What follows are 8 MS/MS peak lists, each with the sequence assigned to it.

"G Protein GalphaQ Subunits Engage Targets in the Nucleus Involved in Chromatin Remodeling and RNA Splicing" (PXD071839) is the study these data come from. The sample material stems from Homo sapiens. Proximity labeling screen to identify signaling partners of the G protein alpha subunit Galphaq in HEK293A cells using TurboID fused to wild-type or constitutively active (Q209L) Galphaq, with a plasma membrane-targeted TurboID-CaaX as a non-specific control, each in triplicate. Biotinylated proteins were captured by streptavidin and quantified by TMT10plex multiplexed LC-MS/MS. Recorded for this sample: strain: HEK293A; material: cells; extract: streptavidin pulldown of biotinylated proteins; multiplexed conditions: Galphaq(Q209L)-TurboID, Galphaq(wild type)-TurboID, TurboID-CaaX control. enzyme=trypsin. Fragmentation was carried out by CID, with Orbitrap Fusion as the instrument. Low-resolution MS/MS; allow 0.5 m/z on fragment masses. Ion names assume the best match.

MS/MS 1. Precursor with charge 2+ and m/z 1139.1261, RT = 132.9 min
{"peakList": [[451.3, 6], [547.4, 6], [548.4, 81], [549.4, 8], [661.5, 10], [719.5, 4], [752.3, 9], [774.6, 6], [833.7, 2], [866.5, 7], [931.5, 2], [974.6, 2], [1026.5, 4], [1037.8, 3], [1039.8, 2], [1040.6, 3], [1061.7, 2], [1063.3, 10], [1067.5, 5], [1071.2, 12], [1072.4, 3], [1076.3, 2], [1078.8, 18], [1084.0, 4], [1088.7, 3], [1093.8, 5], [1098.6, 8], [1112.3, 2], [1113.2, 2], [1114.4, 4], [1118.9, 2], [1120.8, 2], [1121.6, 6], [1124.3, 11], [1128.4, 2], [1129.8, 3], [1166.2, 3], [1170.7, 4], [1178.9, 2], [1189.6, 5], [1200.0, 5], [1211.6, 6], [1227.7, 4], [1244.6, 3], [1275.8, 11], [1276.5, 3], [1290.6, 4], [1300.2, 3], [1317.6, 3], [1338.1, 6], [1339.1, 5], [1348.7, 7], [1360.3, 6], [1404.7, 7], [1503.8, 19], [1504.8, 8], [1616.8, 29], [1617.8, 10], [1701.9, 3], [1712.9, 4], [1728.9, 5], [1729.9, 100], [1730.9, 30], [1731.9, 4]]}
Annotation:
- y1, 451.3
- y2, 548.4
- y3, 661.5
- y4, 774.6
- y7, 1088.7
- b4, 719.5
- b5, 866.5
- b6, 1026.5
- b7, 1189.6
- b8, 1290.6
- b9, 1404.7
- b10, 1503.8
- b11, 1616.8
- b12, 1729.9
- b12-NH3, 1712.9
- a12, 1701.9
- y2 13C, 549.4
- b10 13C, 1504.8
- b11 13C, 1617.8
- b12 13C, 1730.9
Assignment: (tmtpro)-ASQQFC(cam)YTNVLIPK(tmtpro) [0.99]
Mods: a TMTpro tag on the N-terminus, carbamidomethylation on C6 and a TMTpro tag on K14 | Source protein: Nuclear envelope integral membrane protein 1 (NEMP1, O14524) | Precursor neutral mass: 2276.238 Da

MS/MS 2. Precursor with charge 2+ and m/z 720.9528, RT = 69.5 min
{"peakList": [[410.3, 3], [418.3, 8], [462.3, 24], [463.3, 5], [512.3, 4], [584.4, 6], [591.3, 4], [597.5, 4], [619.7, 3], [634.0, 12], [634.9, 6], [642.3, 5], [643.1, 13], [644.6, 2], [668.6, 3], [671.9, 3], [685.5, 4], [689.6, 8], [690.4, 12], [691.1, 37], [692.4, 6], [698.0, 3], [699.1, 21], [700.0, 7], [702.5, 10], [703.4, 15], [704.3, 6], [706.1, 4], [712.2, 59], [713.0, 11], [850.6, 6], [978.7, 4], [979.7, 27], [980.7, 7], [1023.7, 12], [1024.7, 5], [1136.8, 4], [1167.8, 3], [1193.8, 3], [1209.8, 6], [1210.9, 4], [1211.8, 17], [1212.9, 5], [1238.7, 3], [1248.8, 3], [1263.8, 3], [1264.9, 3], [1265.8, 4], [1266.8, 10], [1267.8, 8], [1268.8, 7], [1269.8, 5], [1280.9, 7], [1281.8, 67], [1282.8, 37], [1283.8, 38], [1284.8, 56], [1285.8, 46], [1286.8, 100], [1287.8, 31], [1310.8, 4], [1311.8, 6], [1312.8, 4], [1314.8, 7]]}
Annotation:
- y4, 462.3
- y5, 591.3
- y6, 1023.7
- y6++, 512.3
- b1, 418.3
- b2, 850.6
- b3, 979.7
- b5, 1167.8
- b6, 1266.8
- b6++, 634.0
- b6-H2O, 1248.8
- prec-H2O++, 712.2
- y4 13C, 463.3
- b3 13C, 980.7
- y6 13C, 1024.7
- b6 13C, 1267.8
Assignment: (tmtpro)-LK(tmtpro)ESTVR [0.95]
Mods: a TMTpro tag on the N-terminus and a TMTpro tag on K2 | Source protein: Sorting nexin-3 (SNX3, O60493) | Precursor neutral mass: 1439.891 Da

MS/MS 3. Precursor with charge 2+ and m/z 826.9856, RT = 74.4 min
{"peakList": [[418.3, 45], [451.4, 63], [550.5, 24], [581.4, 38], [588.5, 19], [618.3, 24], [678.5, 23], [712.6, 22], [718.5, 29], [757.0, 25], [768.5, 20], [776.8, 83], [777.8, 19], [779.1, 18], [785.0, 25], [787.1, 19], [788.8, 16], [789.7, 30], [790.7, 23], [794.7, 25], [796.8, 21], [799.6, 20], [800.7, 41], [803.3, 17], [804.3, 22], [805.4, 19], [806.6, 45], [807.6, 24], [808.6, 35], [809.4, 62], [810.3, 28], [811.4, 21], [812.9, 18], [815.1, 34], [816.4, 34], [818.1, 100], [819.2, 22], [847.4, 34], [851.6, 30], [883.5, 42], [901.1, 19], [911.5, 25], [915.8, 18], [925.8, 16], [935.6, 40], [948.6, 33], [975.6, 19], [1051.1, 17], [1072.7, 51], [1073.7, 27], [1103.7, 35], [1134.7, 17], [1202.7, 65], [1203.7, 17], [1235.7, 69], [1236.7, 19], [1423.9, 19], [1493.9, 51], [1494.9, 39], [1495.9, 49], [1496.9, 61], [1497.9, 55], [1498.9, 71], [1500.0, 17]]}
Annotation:
- y1, 451.4
- y2, 550.5
- y3, 678.5
- y4, 806.6
- y5, 935.6
- y6, 1072.7
- y7, 1235.7
- b1, 418.3
- b2, 581.4
- b3, 718.5
- b4, 847.4
- b5, 975.6
- b6, 1103.7
- b7, 1202.7
- prec-H2O++, 818.1
- y4 13C, 807.6
- y6 13C, 1073.7
- b7 13C, 1203.7
- y7 13C, 1236.7
Assignment: (tmtpro)-IYHEQQVK(tmtpro) [0.99]
Mods: a TMTpro tag on the N-terminus and a TMTpro tag on K8 | Source protein: Telomere-associated protein RIF1 (RIF1, Q5UIP0) | Precursor neutral mass: 1651.957 Da

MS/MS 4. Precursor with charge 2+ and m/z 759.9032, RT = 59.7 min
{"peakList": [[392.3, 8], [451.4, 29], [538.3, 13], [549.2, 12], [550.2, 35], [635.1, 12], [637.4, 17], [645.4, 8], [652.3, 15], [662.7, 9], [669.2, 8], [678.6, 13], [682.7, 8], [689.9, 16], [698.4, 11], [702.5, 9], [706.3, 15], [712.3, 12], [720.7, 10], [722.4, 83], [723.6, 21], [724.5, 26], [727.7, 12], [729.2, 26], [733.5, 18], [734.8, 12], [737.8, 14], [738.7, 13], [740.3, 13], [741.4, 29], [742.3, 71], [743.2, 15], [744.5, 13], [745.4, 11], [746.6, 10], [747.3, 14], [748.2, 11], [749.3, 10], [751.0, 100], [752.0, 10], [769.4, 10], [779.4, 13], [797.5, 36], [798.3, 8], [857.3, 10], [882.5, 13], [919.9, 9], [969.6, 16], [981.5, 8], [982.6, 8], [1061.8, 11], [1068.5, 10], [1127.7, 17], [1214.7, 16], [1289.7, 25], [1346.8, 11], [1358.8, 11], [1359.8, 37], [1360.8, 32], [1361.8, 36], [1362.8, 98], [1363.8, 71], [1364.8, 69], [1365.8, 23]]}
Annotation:
- y1, 451.4
- y2, 538.3
- y4, 722.4
- y5, 882.5
- y6, 969.6
- y8, 1127.7
- b1, 392.3
- b3, 550.2
- b4, 637.4
- b5, 797.5
- b7, 981.5
- b8, 1068.5
- b5-H2O, 779.4
- a5, 769.4
- prec-H2O++, 751.0
- y4 13C, 723.6
- b5 13C, 798.3
Assignment: (tmtpro)-SGTSC(cam)PSSK(tmtpro) [0.99]
Mods: a TMTpro tag on the N-terminus, carbamidomethylation on C5 and a TMTpro tag on K9 | Precursor neutral mass: 1517.792 Da

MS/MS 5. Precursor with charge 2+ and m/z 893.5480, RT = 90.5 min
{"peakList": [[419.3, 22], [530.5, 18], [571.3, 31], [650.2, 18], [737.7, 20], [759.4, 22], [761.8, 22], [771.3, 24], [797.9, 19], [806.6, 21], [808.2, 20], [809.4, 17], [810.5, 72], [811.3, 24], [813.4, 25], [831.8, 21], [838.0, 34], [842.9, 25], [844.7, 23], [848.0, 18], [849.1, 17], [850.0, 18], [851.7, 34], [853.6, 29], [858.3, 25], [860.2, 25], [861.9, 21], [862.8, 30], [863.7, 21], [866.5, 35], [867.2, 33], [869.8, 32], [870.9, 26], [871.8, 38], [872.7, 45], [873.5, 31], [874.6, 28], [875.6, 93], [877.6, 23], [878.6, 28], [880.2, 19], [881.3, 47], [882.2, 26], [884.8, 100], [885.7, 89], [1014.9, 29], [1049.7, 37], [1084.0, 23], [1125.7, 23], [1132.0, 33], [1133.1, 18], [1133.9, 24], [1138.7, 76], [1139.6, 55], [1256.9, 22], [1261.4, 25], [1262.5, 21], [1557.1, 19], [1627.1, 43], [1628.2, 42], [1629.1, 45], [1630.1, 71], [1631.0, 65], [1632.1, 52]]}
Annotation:
- y9, 1049.7
- b1, 737.7
- b4, 1125.7
- b8++, 771.3
- b9++, 806.6
- prec-H2O++, 884.8
Assignment: (tmtpro)-K(tmtpro)QIFTNTVAR [0.90]
Mods: a TMTpro tag on the N-terminus and a TMTpro tag on K1 | Source protein: A-kinase anchor protein 11 (AKAP11, Q9UKA4) | Precursor neutral mass: 1785.081 Da

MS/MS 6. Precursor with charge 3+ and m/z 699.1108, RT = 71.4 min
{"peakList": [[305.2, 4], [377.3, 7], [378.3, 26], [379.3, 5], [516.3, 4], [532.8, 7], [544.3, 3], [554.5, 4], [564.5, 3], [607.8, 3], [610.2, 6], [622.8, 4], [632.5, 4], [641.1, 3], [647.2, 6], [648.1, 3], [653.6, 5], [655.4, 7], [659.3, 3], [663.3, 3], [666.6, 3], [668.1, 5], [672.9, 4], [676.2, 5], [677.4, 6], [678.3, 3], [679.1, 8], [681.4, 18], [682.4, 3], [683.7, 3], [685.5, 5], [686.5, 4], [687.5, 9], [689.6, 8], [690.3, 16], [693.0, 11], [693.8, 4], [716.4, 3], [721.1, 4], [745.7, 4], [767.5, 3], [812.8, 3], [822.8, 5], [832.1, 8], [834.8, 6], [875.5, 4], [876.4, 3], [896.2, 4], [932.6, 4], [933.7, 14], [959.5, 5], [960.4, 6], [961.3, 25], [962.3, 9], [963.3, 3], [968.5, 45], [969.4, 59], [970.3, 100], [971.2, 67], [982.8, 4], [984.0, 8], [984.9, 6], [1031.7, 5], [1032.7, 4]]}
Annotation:
- y6, 1031.7
- y9++, 832.1
- b9++, 961.3
- prec-H2O+++, 693.0
- y6 13C, 1032.7
Assignment: (tmtpro)-QQAK(tmtpro)PVK(tmtpro)VER [0.90]
Mods: a TMTpro tag on the N-terminus, a TMTpro tag on K4 and a TMTpro tag on K7 | Source protein: Hepatoma-derived growth factor-related protein 2 (HDGFL2, Q7Z4V5) | Precursor neutral mass: 2094.311 Da

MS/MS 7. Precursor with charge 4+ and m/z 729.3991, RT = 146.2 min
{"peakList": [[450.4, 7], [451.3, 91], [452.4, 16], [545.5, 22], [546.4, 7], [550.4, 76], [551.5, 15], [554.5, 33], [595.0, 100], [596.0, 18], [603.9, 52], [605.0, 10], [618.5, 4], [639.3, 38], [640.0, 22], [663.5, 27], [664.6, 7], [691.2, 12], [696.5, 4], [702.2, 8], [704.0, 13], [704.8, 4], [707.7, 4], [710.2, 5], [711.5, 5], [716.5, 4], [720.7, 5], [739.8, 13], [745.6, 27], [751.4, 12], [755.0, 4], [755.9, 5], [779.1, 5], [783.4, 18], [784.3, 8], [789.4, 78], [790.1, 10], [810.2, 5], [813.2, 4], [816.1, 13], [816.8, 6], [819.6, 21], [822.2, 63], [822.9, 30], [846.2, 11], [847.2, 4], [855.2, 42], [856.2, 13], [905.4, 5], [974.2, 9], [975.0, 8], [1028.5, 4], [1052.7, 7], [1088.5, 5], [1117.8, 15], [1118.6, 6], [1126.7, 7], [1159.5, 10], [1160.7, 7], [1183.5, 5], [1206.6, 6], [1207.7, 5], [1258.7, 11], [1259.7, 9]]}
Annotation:
- y1, 451.3
- y2, 550.4
- y3, 663.5
- y10++, 691.2
- y11++, 755.0
- y12++, 819.6
- y13++, 855.2
- b3, 618.5
- b7++, 554.5
- b8, 1206.6
- b8++, 603.9
- b9++, 639.3
- b10++, 704.0
- b18++, 1126.7
- y13-H2O++, 846.2
- b15-H2O++, 974.2
- b18-H2O++, 1117.8
- y1 13C, 452.4
- y2 13C, 551.5
- y3 13C, 664.6
- b8 13C, 1207.7
Assignment: (tmtpro)-LAEMEQTVAEQDDSLSSLLVK(tmtpro) [0.90]
Mods: a TMTpro tag on the N-terminus and a TMTpro tag on K21 | Source protein: Centrosomal protein of 290 kDa (CEP290, O15078) | Precursor neutral mass: 2913.567 Da

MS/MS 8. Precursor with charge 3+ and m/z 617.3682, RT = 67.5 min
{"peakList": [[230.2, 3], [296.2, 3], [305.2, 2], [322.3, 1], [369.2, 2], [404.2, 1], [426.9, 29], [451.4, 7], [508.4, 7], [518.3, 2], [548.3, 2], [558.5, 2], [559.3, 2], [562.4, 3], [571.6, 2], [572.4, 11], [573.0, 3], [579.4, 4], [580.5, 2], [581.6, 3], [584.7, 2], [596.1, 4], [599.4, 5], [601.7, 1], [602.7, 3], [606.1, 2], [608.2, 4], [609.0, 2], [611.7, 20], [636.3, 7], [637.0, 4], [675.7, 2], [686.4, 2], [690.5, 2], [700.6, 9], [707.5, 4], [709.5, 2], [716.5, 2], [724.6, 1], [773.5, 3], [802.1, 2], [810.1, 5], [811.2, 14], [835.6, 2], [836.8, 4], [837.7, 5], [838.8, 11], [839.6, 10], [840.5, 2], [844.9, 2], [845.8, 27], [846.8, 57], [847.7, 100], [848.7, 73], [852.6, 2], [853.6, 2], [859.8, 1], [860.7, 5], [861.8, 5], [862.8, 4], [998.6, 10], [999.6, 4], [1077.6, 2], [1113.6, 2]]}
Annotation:
- y1, 451.4
- y2, 579.4
- y3, 707.5
- y5, 998.6
- b2, 852.6
- b2++, 426.9
- b3++, 508.4
- b4++, 572.4
- b6++, 700.6
- y2-NH3, 562.4
- prec-H2O+++, 611.7
- y2 13C, 580.5
- y5 13C, 999.6
Assignment: (tmtpro)-K(tmtpro)DYQQQK(tmtpro) [0.99]
Mods: a TMTpro tag on the N-terminus, a TMTpro tag on K1 and a TMTpro tag on K7 | Source protein: Nuclear pore complex protein Nup88 (NUP88, Q99567) | Precursor neutral mass: 1849.083 Da